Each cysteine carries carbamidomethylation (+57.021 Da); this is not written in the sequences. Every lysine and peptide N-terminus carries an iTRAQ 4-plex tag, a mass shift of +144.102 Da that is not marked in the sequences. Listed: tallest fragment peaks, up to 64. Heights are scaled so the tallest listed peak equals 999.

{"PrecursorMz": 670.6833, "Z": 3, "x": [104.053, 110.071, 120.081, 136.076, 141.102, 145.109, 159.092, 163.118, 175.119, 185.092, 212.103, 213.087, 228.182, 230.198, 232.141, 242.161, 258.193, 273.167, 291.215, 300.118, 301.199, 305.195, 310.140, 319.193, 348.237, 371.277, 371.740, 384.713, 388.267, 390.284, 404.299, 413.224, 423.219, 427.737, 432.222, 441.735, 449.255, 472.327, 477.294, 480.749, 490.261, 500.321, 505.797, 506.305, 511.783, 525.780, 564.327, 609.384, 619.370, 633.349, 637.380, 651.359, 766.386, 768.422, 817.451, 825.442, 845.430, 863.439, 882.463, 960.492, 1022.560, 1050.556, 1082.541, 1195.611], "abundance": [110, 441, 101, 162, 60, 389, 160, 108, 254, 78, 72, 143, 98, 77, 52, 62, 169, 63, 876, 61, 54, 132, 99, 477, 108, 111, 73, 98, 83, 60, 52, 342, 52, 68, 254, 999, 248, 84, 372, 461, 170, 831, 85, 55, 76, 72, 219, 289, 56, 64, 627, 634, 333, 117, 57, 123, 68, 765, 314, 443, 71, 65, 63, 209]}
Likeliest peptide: LLEHMGGPAPPDSSWK, 99%
Modifications: only the fixed ones; Calculated monoisotopic mass: 2009.0284 Da; Matched intensity: 82%; Backbone bonds with an ion: 15 of 15; Species: Mus musculus; Observed mass: 2009.028 Da
Fragment annotation: 291.215 (y1) | 477.294 (y2) | 564.327 (y3) | 651.359 (y4) | 766.386 (y5) | 863.439 (y6) | 432.222 (y6²⁺) | 960.492 (y7) | 480.749 (y7²⁺) | 258.193 (b1) | 371.277 (b2) | 500.321 (b3) | 637.380 (b4) | 319.193 (b4²⁺) | 768.422 (b5) | 384.713 (b5²⁺) | 825.442 (b6) | 413.224 (b6²⁺) | 882.463 (b7) | 441.735 (b7²⁺) | 490.261 (b8²⁺) | 1050.556 (b9) | 525.780 (b9²⁺) | 633.349 (y4-H2O) | 845.430 (y6-H2O) | 423.219 (y6-H2O²⁺) | 619.370 (b4-H2O) | 230.198 (a1) | 472.327 (a3) | 609.384 (a4) | 1022.560 (a9) | 185.092 (int PD-CO) | 212.103 (int GGP) | 213.087 (int PD) | 300.118 (int PDS) | 310.140 (int PPD) | 104.053 (immonium M) | 110.071 (immonium H) | 159.092 (immonium W) | 145.109 (whole tag)

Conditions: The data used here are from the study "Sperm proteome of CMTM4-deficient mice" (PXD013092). The sample was prepared from Mus musculus. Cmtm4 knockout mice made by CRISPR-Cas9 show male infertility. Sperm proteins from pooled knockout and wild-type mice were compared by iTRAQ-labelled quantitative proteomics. Digest: trypsin. Instrument used: Q Exactive.